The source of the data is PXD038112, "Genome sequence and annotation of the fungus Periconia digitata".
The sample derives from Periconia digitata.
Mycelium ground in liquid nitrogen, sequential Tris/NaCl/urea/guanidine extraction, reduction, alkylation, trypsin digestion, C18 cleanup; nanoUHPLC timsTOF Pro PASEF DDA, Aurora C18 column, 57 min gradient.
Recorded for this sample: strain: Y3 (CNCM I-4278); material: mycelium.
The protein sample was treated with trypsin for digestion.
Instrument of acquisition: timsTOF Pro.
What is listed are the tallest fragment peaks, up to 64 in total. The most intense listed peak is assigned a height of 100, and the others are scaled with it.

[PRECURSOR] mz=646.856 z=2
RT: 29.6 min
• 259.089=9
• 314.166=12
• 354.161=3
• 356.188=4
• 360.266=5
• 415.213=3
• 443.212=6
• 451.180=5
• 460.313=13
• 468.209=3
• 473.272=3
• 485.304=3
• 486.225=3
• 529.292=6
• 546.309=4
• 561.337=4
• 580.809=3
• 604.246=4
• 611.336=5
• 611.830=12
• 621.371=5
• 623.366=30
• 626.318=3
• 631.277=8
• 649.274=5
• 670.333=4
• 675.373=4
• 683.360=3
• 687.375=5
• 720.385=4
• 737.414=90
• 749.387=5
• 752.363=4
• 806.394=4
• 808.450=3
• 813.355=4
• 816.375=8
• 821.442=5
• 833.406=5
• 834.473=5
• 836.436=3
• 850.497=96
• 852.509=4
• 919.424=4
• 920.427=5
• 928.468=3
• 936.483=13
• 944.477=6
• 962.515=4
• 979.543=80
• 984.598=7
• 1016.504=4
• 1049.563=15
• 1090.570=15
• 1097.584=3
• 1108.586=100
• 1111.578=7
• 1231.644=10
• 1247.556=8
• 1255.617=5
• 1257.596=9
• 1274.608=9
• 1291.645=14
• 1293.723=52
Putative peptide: ALEELNYTVIK
Probability correct: 0.99
Runners-up: none close
Calculated monoisotopic mass: 1291.7024 Da
Explained intensity: 62%
Source protein: Polyadenylate-binding protein (PDIGIT_LOCUS3702, A0A9W4U8A2)
Location: 107-117
Organism: Periconia digitata
Observed mass: 1291.697 Da
Order taken from the database: T8-K11
Peak annotations:
259.089: int EE
314.166: b3
415.213: a4
443.212: b4
460.313: y4
611.336: y10²⁺
623.366: y5
670.333: b6
720.385: y6-NH3
737.414: y6
816.375: b7-NH3
833.406: b7
850.497: y7
962.515: y8-NH3
979.543: y8
1016.504: b9-NH3
1090.570: y9-H2O
1108.586: y9